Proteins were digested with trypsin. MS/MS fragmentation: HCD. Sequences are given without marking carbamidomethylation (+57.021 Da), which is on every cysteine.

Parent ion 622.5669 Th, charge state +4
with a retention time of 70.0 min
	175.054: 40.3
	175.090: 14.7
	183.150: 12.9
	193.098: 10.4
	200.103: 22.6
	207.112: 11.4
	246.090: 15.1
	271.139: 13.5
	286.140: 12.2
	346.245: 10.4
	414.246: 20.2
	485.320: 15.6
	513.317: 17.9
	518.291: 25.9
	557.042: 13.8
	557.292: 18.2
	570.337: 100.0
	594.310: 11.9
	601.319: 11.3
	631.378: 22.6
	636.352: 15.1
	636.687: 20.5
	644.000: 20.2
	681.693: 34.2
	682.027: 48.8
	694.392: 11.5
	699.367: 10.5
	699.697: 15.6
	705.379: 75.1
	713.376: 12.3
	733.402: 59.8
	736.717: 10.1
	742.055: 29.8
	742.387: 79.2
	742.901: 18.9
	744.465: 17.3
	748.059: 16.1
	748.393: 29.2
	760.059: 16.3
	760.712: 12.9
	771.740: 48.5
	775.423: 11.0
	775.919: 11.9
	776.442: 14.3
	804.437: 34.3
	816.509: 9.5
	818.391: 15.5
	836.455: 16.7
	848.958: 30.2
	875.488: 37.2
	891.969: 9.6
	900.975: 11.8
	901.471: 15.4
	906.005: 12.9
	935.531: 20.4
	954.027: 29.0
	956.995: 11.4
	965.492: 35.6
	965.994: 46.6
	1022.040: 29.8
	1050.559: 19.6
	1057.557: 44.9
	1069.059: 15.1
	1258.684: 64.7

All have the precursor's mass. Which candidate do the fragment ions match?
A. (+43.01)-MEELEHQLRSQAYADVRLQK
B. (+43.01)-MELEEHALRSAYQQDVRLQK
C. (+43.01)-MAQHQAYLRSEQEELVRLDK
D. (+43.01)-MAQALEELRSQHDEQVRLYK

(+43.01)-MAQALEELRSQHDEQVRLYK (D). Series b and y, matched ions: 2 for A, 2 for B, 7 for C and 15 for D.

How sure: secure
Peak identities:
175.054,b1
246.090,b2
271.139,AQA internal
594.310,y9²⁺
644.000,y15³⁺
681.693,y16³⁺
682.027,y16³⁺ iso1
705.379,y17³⁺
748.059,y18³⁺
748.393,y18³⁺ iso1
771.740,y19³⁺
836.455,y13²⁺
891.969,y14-H2O²⁺
900.975,y14²⁺
901.471,y14²⁺ iso1
935.531,y7
956.995,y15-NH3²⁺
965.492,y15²⁺
965.994,y15²⁺ iso1
1022.040,y16²⁺
1050.559,y8
1057.557,y17²⁺